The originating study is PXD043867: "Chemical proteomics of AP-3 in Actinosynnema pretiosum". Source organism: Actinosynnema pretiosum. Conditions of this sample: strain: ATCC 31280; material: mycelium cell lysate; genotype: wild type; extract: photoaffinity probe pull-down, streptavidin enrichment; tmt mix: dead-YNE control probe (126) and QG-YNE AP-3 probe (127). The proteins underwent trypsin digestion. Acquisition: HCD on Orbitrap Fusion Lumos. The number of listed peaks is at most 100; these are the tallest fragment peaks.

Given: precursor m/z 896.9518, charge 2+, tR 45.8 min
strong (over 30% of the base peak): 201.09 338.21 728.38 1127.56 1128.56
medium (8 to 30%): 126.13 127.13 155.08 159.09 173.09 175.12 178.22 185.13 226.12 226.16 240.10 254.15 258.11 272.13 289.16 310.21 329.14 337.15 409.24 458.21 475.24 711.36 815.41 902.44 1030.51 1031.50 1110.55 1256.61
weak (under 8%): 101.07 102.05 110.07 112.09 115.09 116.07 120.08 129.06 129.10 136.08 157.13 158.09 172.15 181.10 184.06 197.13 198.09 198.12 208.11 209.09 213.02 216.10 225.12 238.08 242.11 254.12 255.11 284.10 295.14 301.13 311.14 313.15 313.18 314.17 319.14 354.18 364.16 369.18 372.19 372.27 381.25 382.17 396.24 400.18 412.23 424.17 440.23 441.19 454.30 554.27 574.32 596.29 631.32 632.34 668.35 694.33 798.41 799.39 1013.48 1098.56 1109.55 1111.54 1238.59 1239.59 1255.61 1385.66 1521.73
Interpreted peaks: 175.12 -> y1; 289.16 -> y2; 475.24 -> y3; 631.32 -> y5; 728.38 -> y6; 815.41 -> y7; 902.44 -> y8; 1030.51 -> y9; 1127.56 -> y10; 1255.61 -> y11; 225.12 -> b2; 338.21 -> b3; 409.24 -> b4; 158.09 -> y1-NH3; 272.13 -> y2-NH3; 458.21 -> y3-NH3; 711.36 -> y6-NH3; 1013.48 -> y9-NH3; 1109.55 -> y10-H2O; 1238.59 -> y11-NH3; 197.13 -> a2; 310.21 -> a3; 381.25 -> a4; 155.08 -> int. PG; 157.13 -> int. LA-CO; 173.09 -> int. AE-CO; 185.13 -> int. LA; 198.12 -> int. QP-CO; 201.09 -> int. AE; 226.12 -> int. QP; 240.10 -> int. EQ-H2O; 242.11 -> int. SPG; 254.15 -> int. PGV; 258.11 -> int. EQ; 295.14 -> int. PQS-H2O; 301.13 -> int. WN; 311.14 -> int. AEQ-H2O; 313.15 -> int. PQS; 314.17 -> int. LAE; 329.14 -> int. AEQ; 354.18 -> int. QPQ; 400.18 -> int. PQSS; 554.27 -> int. PGVWN; 101.07 -> imm. Q; 102.05 -> imm. E; 112.09 -> imm. R-NH3; 159.09 -> imm. W; 1239.59 -> y11-NH3 isotope
Suggested sequence: [-17.0265]-QLLAEQPQSSPGVWNR
How sure: 99%
Formula: C79H121N23O25; Precursor mass error: -0.8 ppm; Backbone bonds with an ion: 13 of 15; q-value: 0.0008; Protein match: L-glutamate gamma-semialdehyde dehydrogenase (pruA, A0AA45LBZ5); Residues: 158-173; Taxon: Actinosynnema pretiosum